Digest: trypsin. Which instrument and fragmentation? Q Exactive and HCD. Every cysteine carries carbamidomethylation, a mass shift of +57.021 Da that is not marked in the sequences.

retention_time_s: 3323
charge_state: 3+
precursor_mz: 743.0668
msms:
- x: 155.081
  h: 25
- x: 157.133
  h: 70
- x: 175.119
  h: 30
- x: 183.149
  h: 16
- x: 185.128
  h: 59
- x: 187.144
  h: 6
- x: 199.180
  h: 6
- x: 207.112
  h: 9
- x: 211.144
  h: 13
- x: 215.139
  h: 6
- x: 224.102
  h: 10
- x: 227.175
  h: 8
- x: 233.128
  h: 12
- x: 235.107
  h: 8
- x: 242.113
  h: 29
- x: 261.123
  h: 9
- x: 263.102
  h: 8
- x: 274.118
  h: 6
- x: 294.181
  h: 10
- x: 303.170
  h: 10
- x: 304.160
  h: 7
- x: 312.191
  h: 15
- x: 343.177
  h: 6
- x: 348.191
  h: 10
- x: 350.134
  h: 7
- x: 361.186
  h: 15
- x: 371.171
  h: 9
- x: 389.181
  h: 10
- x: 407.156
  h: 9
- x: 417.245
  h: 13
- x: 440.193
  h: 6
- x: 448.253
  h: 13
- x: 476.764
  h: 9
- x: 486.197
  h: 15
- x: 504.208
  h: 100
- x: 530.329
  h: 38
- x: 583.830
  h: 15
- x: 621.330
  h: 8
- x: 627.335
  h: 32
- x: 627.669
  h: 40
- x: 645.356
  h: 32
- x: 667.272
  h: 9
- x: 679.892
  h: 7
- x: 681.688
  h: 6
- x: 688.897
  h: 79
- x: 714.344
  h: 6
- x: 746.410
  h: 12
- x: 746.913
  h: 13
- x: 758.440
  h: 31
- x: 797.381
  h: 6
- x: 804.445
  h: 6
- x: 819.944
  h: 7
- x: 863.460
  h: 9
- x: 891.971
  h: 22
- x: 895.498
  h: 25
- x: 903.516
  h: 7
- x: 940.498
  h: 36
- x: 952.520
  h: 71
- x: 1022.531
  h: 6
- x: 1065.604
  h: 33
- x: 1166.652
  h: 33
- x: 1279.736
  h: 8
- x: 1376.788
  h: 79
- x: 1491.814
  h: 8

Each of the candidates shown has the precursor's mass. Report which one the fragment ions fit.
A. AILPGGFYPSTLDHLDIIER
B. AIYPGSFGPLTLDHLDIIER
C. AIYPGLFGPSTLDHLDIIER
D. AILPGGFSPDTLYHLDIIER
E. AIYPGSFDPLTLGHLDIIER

Choice E, AIYPGSFDPLTLGHLDIIER.

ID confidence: almost certain, 99%
Fragment assignments: int. PGSFD (504.208); y12 (1376.788); y12(2+) (688.897); y8 (952.520); a2 (157.133); b2 (185.128); y17(3+) M+1 (627.669); y4 (530.329); y17(2+) (940.498); y10 (1166.652); y9 (1065.604); y5 (645.356); y17(3+) (627.335); y6 (758.440); y1 (175.119); int. PGS (242.113); int. PG (155.081); y7 (895.498); y16(2+) (891.971); int. PL-28 (183.149); y10(2+) (583.830); int. PLT (312.191); y3 (417.245); y13(2+) M+1 (746.913); y7(2+) (448.253); int. PL (211.144); y13(2+) (746.410); int. YP-28 (233.128); int. PGS-18 (224.102); b3 (348.191); int. PGSF (389.181); int. PLT-18 (294.181); int. SF-28 (207.112); int. YP (261.123); y8(2+) (476.764); int. GSFD (407.156); y15(2+) (863.460); int. II (227.175); y13 (1491.814); int. FD (263.102); int. SF (235.107); y11 (1279.736); y2 (304.160); int. SFD (350.134); y14(2+) (819.944); y12-18(2+) (679.892); int. II-28 (199.180); int. LT-28 (187.144); int. LT (215.139); y18(3+) (681.688)